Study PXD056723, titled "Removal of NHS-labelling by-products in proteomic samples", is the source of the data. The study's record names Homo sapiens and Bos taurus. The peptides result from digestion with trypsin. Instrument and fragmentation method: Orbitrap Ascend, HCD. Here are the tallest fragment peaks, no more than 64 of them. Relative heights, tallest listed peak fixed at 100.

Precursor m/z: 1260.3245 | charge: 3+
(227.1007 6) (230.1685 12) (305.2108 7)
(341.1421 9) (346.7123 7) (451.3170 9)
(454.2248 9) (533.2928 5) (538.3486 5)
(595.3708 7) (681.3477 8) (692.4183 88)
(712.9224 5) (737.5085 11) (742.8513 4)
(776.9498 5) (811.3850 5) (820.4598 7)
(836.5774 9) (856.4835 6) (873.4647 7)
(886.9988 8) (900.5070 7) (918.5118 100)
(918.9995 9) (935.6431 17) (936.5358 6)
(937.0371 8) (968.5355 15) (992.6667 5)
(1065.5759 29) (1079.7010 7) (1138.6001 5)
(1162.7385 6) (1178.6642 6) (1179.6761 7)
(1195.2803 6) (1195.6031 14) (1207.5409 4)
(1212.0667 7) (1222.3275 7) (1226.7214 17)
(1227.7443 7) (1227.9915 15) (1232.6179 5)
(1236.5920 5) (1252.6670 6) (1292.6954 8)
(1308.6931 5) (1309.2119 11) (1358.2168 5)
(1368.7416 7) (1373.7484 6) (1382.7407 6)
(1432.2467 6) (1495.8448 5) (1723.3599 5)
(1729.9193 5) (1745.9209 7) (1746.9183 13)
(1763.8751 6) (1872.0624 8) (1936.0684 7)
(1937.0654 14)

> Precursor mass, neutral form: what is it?
Neutral mass = 3 × (m/z − 1.00728) = 3777.952 Da.

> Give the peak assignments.
451.3170 (y1), 538.3486 (y2), 595.3708 (y3), 692.4183 (y4), 346.7123 (y4++), 918.5118 (y6), 1065.5759 (y7), 533.2928 (y7++), 1178.6642 (y8), 1292.6954 (y9), 1745.9209 (y13), 873.4647 (y13++), 737.5085 (b1), 836.5774 (b2), 935.6431 (b3), 992.6667 (b4), 1079.7010 (b5), 1226.7214 (b6), 712.9224 (b8++), 1495.8448 (b9), 776.9498 (b10++), 820.4598 (b11++), 900.5070 (y6-H2O), 1162.7385 (b6-CH4SO), 918.9995 (b14-H3PO4++), 1936.0684 (b15-H3PO4), 968.5355 (b15-H3PO4++), 1138.6001 (b18-H3PO4++), 1308.6931 (b21-H3PO4++), 227.1007 (internal PE), 341.1421 (internal PEN), 454.2248 (internal PENL), 681.3477 (internal PENLNL), 305.2108 (whole tag), 1179.6761 (y8 13C), 1746.9183 (y13 13C), 1937.0654 (b15-H3PO4 13C)

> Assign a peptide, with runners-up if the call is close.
{"[TMTpro]-K[TMTpro]VVGSM[Oxidation]PTAGSAGS[Phospho]VPENLNLFPEPGSK[TMTpro]": "strong", "[TMTpro]-K[TMTpro]VVGSM[Oxidation]PTAGS[Phospho]AGSVPENLNLFPEPGSK[TMTpro]": "very weak"}
Same sequence; the site is what is uncertain.

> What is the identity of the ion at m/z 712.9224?
Peak m/z 712.9224 -> b8++: the first 8 residues (KVVGSMPT), charge 2+.